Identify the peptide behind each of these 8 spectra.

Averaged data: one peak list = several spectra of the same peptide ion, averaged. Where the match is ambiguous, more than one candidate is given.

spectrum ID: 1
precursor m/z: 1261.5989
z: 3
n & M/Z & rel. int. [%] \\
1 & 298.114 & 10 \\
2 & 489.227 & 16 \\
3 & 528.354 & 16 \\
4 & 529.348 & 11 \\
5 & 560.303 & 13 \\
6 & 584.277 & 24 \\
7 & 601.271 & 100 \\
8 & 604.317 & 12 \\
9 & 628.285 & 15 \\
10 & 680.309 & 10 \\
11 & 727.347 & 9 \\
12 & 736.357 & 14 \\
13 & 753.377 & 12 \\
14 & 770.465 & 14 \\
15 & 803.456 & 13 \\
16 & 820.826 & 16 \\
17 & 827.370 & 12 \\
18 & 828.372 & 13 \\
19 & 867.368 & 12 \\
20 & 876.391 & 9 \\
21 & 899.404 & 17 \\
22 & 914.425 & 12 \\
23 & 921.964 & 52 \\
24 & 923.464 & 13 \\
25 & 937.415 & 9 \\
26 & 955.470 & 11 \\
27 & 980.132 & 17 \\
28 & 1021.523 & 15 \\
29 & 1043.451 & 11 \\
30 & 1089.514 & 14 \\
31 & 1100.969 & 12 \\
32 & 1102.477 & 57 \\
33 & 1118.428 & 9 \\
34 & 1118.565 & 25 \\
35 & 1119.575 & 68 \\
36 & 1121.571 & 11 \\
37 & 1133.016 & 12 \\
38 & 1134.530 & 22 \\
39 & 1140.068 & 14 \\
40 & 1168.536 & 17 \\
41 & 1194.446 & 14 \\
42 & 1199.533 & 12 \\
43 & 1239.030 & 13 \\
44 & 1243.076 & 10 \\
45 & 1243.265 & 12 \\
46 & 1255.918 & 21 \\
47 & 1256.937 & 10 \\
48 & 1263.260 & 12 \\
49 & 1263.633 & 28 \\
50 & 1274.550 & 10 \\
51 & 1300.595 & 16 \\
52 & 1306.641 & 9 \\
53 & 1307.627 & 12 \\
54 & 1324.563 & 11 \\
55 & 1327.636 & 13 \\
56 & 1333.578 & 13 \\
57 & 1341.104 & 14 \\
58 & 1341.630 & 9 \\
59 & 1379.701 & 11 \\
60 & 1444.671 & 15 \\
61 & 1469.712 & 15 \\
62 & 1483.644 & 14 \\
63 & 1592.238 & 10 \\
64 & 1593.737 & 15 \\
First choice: EQELTPEAGFPTFASYGDPYIYSTPSMEFPGLIK - 90%
Elemental formula: C176H252N36O55S
Marked peaks: 803.456 -> y(7)+, 1021.523 -> y(9)+, 1118.565 -> y(10)+, 1306.641 -> y(12)+, 1469.712 -> y(13)+, 921.964 -> y(16)++, 1089.514 -> y(19)++, 1133.016 -> y(20)++, 1168.536 -> y(21)++, 1341.104 -> y(24)++, 601.271 -> b(5)+, 827.370 -> b(7)+, 1102.477 -> b(10)+, 1199.533 -> b(11)+, 1300.595 -> b(12)+, 680.309 -> b(6)-H2O+, 937.415 -> b(9)-H2O+, 1255.918 -> precursor-NH3+++, 489.227 -> int DPYI, 1307.627 -> y(12)+ 13C

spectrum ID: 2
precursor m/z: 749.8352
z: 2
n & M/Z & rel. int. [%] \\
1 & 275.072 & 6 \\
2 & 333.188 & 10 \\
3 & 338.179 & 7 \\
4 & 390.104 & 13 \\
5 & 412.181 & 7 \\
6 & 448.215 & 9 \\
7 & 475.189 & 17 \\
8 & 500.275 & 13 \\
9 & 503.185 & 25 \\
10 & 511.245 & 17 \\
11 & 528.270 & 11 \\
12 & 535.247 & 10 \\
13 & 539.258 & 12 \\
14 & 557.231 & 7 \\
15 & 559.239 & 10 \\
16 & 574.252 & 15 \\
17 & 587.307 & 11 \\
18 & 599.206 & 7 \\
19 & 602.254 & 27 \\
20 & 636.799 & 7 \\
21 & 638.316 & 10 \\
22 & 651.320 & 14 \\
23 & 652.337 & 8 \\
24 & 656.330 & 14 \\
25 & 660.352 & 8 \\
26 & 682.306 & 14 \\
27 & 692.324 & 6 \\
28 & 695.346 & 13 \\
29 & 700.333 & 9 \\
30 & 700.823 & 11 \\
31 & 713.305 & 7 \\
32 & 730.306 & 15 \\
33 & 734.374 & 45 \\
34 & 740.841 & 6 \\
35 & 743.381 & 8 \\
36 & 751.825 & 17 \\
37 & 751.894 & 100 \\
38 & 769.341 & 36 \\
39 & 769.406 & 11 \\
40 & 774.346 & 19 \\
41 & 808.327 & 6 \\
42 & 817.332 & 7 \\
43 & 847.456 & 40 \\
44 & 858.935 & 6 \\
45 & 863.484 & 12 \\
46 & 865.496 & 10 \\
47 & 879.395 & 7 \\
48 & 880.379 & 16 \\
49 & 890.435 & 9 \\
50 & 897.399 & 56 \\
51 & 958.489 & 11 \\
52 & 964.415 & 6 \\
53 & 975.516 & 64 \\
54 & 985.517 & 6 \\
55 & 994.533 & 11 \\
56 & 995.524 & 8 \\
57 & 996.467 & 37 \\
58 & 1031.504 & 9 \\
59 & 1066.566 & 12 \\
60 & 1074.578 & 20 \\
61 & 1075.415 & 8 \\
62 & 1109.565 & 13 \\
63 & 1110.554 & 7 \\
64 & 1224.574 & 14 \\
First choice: GGC[Carbamidomethyl]DLVQSFSDWK - 99%
Elemental formula: C65H95N17O22S
Marked peaks: 333.188 -> y(2)+, 448.215 -> y(3)+, 535.247 -> y(4)+, 682.306 -> y(5)+, 769.341 -> y(6)+, 897.399 -> y(7)+, 996.467 -> y(8)+, 1109.565 -> y(9)+, 1224.574 -> y(10)+, 275.072 -> b(3)+, 390.104 -> b(4)+, 503.185 -> b(5)+, 602.254 -> b(6)+, 730.306 -> b(7)+, 817.332 -> b(8)+, 964.415 -> b(9)+, 879.395 -> y(7)-H2O+, 880.379 -> y(7)-NH3+, 475.189 -> a(5)+, 574.252 -> a(6)+, 1110.554 -> y(9)+ 13C

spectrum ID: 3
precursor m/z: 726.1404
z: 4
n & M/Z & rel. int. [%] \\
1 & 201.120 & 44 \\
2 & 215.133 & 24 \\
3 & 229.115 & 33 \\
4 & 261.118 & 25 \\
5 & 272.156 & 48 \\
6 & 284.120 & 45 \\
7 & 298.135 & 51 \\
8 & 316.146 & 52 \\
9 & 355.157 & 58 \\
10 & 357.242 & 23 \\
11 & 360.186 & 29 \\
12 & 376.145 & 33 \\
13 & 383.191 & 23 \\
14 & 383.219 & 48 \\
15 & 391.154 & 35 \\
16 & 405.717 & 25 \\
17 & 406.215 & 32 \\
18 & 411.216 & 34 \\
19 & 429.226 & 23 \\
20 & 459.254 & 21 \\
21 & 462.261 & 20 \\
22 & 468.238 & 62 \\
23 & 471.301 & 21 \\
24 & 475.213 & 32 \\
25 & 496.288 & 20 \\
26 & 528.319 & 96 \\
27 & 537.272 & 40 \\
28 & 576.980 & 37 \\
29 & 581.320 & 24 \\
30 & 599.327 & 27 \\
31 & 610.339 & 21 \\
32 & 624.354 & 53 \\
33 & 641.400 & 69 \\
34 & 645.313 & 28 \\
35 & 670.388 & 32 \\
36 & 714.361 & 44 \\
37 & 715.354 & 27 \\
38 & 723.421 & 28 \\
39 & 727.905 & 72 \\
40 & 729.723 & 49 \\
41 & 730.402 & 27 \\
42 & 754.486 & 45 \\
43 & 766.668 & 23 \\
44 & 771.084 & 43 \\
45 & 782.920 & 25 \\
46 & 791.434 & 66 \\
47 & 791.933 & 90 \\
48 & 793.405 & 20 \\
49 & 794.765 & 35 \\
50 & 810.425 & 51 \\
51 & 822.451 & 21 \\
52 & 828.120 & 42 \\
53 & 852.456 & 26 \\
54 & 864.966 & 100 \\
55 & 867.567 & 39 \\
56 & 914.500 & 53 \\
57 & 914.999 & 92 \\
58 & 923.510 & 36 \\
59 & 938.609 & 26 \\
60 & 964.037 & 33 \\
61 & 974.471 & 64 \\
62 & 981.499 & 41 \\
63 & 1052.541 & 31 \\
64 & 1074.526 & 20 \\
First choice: EVSIGIDPYVVFQ[Deamidated]DVDWALLIGAKPR - 99%
Elemental formula: C136H209N31O39
Marked peaks: 471.301 -> y(4)+, 528.319 -> y(5)+, 641.400 -> y(6)+, 754.486 -> y(7)+, 867.567 -> y(8)+, 938.609 -> y(9)+, 791.933 -> y(14)++, 914.999 -> y(16)++, 610.339 -> y(16)+++, 229.115 -> b(2)+, 316.146 -> b(3)+, 429.226 -> b(4)+, 599.327 -> b(6)+, 714.361 -> b(7)+, 974.471 -> b(9)+, 782.920 -> y(14)-H2O++, 298.135 -> b(3)-H2O+, 411.216 -> b(4)-H2O+, 468.238 -> b(5)-H2O+, 581.320 -> b(6)-H2O+, 793.405 -> b(8)-H2O+, 201.120 -> a(2)+, 360.186 -> int PYV, 376.145 -> int DPY, 383.191 -> int GIDP, 459.254 -> int PYVV, 475.213 -> int DPYV, 715.354 -> b(7)+ 13C

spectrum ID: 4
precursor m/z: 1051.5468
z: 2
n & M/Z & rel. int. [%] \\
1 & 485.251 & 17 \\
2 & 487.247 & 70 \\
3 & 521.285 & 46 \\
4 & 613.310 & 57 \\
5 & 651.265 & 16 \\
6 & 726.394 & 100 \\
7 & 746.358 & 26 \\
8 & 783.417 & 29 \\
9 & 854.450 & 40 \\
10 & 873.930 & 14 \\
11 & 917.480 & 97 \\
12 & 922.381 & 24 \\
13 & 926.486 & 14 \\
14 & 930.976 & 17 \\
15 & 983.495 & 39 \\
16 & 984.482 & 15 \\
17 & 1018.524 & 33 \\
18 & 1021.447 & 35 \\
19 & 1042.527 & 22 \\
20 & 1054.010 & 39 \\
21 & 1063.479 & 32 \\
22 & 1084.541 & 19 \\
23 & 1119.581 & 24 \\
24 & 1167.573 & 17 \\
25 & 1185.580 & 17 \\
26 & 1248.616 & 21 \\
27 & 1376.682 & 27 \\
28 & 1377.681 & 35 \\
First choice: ELLEQLGAETTPEGISSISK - 98%
Elemental formula: C90H152N22O35
Marked peaks: 521.285 -> y(5)+, 917.480 -> y(9)+, 1018.524 -> y(10)+, 1119.581 -> y(11)+, 1248.616 -> y(12)+, 1376.682 -> y(14)+, 873.930 -> y(17)++, 485.251 -> b(4)+, 613.310 -> b(5)+, 726.394 -> b(6)+, 783.417 -> b(7)+, 854.450 -> b(8)+, 983.495 -> b(9)+, 1084.541 -> b(10)+, 1185.580 -> b(11)+, 1167.573 -> b(11)-H2O+, 1042.527 -> precursor-H2O++, 984.482 -> b(9)+ 13C, 1377.681 -> y(14)+ 13C

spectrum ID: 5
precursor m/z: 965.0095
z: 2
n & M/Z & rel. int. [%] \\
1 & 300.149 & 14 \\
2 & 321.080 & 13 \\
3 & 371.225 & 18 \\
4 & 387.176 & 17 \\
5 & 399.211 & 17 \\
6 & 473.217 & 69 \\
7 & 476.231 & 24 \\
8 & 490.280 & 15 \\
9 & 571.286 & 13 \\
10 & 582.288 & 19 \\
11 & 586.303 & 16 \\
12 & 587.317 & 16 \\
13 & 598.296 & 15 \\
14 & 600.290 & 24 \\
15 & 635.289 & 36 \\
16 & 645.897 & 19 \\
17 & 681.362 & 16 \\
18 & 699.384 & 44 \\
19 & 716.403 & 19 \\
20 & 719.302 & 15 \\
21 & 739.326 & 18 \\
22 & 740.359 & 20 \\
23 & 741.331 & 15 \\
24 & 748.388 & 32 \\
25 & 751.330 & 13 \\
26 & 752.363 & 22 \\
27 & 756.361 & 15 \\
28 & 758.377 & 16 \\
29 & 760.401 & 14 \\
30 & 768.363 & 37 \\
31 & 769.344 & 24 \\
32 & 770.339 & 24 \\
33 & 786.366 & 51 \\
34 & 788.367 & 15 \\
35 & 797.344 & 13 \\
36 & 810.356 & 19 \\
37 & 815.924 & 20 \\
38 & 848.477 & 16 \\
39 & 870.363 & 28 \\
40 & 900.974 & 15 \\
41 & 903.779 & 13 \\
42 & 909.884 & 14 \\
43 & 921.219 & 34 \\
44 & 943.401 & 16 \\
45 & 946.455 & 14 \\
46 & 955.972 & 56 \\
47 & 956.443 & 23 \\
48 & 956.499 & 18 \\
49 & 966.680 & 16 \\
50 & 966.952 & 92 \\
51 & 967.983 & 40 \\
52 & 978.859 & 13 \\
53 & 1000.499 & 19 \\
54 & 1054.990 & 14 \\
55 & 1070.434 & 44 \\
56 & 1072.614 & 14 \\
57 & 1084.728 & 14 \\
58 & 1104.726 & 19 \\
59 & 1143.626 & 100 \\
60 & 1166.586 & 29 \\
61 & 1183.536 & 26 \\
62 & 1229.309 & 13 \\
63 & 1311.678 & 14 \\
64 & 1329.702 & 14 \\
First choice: ELGVNSWPTFVLIGPN[Deamidated]GK - 90%
Elemental formula: C90H137N21O26
Marked peaks: 473.217 -> y(5)+, 586.303 -> y(6)+, 699.384 -> y(7)+, 1143.626 -> y(11)+, 1329.702 -> y(12)+, 300.149 -> b(3)+, 399.211 -> b(4)+, 600.290 -> b(6)+, 786.366 -> b(7)+, 1311.678 -> y(12)-H2O+, 582.288 -> b(6)-H2O+, 768.363 -> b(7)-H2O+, 769.344 -> b(7)-NH3+, 371.225 -> a(4)+, 758.377 -> a(7)+, 955.972 -> precursor-H2O++, 956.499 -> precursor-NH3++

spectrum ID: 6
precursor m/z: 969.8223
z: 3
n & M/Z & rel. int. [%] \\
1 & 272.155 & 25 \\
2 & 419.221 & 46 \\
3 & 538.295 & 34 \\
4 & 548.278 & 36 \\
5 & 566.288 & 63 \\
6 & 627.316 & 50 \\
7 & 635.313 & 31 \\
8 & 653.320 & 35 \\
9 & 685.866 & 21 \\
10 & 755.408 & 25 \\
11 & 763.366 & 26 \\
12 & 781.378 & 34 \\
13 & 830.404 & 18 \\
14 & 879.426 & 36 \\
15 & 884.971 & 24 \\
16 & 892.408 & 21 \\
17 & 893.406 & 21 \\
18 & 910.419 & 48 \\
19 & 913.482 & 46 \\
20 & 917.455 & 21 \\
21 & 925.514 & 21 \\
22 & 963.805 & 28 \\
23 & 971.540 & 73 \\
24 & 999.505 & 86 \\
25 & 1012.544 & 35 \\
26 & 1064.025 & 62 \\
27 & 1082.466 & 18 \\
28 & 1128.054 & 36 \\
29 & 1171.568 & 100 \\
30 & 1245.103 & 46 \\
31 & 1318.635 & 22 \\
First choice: GTIFFSQEGDGPTTVTGSISGLKPGLHGF - 90%
Elemental formula: C131H199N33O42
Marked peaks: 627.316 -> y(6)+, 755.408 -> y(7)+, 925.514 -> y(9)+, 1012.544 -> y(10)+, 685.866 -> y(14)++, 884.971 -> y(18)++, 913.482 -> y(19)++, 999.505 -> y(21)++, 1064.025 -> y(22)++, 1128.054 -> y(23)++, 1171.568 -> y(24)++, 1245.103 -> y(25)++, 1318.635 -> y(26)++, 879.426 -> y(26)+++, 272.155 -> b(3)+, 419.221 -> b(4)+, 566.288 -> b(5)+, 653.320 -> b(6)+, 781.378 -> b(7)+, 910.419 -> b(8)+, 1082.466 -> b(10)+, 548.278 -> b(5)-H2O+, 635.313 -> b(6)-H2O+, 763.366 -> b(7)-H2O+, 892.408 -> b(8)-H2O+, 538.295 -> a(5)+, 963.805 -> precursor-H2O+++, 893.406 -> b(8)-H2O+ 13C

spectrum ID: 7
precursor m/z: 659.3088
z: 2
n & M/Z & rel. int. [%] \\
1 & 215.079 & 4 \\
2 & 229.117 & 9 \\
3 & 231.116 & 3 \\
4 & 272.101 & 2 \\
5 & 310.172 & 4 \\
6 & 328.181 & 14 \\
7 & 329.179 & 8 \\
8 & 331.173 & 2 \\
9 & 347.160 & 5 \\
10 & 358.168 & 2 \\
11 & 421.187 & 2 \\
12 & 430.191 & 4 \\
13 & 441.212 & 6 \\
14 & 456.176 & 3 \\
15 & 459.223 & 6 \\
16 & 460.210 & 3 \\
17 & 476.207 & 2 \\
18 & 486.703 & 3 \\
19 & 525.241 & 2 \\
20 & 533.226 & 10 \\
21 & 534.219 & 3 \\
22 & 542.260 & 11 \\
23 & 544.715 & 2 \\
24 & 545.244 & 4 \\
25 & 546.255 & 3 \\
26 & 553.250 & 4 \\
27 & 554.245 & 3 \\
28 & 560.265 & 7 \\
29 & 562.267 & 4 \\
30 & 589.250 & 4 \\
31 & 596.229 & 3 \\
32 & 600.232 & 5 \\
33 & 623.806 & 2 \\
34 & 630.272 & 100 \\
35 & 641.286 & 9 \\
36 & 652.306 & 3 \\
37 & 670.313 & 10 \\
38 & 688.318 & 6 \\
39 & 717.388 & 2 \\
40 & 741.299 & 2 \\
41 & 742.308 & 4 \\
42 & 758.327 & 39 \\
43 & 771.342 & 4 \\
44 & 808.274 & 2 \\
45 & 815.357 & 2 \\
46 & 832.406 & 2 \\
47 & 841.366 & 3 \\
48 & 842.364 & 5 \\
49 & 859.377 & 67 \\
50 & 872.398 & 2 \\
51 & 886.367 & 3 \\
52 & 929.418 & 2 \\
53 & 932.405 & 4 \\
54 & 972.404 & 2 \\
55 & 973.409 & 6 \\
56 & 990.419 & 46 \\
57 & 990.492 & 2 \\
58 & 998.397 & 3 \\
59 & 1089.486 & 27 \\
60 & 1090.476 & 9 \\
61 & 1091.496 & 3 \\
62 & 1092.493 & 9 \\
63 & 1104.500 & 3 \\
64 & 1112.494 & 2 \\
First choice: EVVMTQPGEGDR - 99%
Elemental formula: C53H88N16O21S
Marked peaks: 347.160 -> y(3)+, 476.207 -> y(4)+, 533.226 -> y(5)+, 630.272 -> y(6)+, 758.327 -> y(7)+, 859.377 -> y(8)+, 430.191 -> y(8)++, 990.419 -> y(9)+, 1089.486 -> y(10)+, 545.244 -> y(10)++, 229.117 -> b(2)+, 328.181 -> b(3)+, 459.223 -> b(4)+, 560.265 -> b(5)+, 688.318 -> b(6)+, 741.299 -> y(7)-NH3+, 841.366 -> y(8)-H2O+, 842.364 -> y(8)-NH3+, 421.187 -> y(8)-H2O++, 972.404 -> y(9)-H2O+, 973.409 -> y(9)-NH3+, 486.703 -> y(9)-H2O++, 310.172 -> b(3)-H2O+, 441.212 -> b(4)-H2O+, 542.260 -> b(5)-H2O+, 670.313 -> b(6)-H2O+, 231.116 -> int VM, 460.210 -> int VMTQ, 1090.476 -> y(10)+ 13C, 1091.496 -> y(10)+ 13C2

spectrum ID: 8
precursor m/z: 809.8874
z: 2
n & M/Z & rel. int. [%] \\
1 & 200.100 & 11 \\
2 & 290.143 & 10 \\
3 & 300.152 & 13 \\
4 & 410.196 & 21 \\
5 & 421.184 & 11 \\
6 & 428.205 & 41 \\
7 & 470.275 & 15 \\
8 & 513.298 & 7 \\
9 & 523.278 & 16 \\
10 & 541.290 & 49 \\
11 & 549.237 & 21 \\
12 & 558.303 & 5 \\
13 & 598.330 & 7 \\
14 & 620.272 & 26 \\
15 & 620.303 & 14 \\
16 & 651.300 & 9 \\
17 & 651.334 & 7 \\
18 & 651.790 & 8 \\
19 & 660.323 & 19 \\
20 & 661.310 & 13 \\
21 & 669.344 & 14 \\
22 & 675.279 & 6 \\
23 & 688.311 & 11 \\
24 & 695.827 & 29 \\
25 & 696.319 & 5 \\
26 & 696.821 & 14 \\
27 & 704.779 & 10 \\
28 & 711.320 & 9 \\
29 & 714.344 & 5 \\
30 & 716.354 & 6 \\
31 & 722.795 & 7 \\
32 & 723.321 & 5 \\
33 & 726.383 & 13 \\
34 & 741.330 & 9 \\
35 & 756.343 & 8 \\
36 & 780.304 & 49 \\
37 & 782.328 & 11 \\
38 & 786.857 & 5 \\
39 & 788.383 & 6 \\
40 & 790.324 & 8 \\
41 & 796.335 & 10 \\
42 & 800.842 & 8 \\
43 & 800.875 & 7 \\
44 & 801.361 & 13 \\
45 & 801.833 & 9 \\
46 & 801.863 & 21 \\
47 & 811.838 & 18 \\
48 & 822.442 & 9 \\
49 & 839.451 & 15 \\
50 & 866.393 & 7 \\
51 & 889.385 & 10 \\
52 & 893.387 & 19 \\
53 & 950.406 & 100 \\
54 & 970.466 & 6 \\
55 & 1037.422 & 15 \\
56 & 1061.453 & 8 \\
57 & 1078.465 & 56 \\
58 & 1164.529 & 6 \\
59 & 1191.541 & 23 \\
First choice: EVAQIQGLC[Carbamidomethyl]AQMDR - 99%
Elemental formula: C65H111N21O23S2
Marked peaks: 290.143 -> y(2)+, 421.184 -> y(3)+, 549.237 -> y(4)+, 620.272 -> y(5)+, 780.304 -> y(6)+, 893.387 -> y(7)+, 950.406 -> y(8)+, 1078.465 -> y(9)+, 1191.541 -> y(10)+, 695.827 -> y(12)++, 300.152 -> b(3)+, 428.205 -> b(4)+, 541.290 -> b(5)+, 669.344 -> b(6)+, 839.451 -> b(8)+, 1061.453 -> y(9)-NH3+, 651.300 -> y(11)-H2O++, 651.790 -> y(11)-NH3++, 410.196 -> b(4)-H2O+, 523.278 -> b(5)-H2O+, 651.334 -> b(6)-H2O+, 513.298 -> a(5)+, 800.875 -> precursor-H2O++, 801.361 -> precursor-NH3++, 200.100 -> int AQ, 696.319 -> y(12)++ 13C, 801.863 -> precursor-NH3++ 13C

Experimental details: Derived from Zea mays. Tandem mass spectra were obtained by CID.